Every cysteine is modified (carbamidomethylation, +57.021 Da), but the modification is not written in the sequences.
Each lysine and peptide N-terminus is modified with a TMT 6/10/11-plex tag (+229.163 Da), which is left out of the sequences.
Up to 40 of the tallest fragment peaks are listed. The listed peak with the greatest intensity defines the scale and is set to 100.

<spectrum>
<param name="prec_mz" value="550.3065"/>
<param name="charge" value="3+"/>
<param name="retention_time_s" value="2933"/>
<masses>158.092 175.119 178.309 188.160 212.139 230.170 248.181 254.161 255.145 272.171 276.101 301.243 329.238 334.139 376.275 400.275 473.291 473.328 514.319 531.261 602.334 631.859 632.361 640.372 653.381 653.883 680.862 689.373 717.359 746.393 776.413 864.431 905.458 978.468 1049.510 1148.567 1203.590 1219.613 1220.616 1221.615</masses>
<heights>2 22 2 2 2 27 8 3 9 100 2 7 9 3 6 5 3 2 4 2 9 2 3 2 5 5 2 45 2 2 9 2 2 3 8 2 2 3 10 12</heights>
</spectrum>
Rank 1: VANFDEKDPR
Match probability: 0.99
Formula: C67[13C]8H119N17[15N]2O22
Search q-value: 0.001
Peptide ends: one end was not made by the enzyme
Peak assignments: 158.09 (y1-NH3+); 175.12 (y1+); 230.17 (intact tag); 254.16 (y2-H2O+); 255.15 (y2-NH3+); 272.17 (y2+); 301.24 (a1+); 329.24 (b1+); 400.28 (b2+); 473.29 (int. KD); 514.32 (b3+); 602.33 (int. DEK); 631.86 (b7++); 632.36 (b7++ 13C); 680.86 (b8-NH3++); 689.37 (b8++); 717.36 (int. DEKD); 776.41 (b5+); 905.46 (b6+)

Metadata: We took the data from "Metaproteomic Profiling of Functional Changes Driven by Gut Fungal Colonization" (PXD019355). Organism of origin: Mus musculus. Enzyme: trypsin. Recorded with HCD fragmentation (instrument: Orbitrap Fusion Lumos).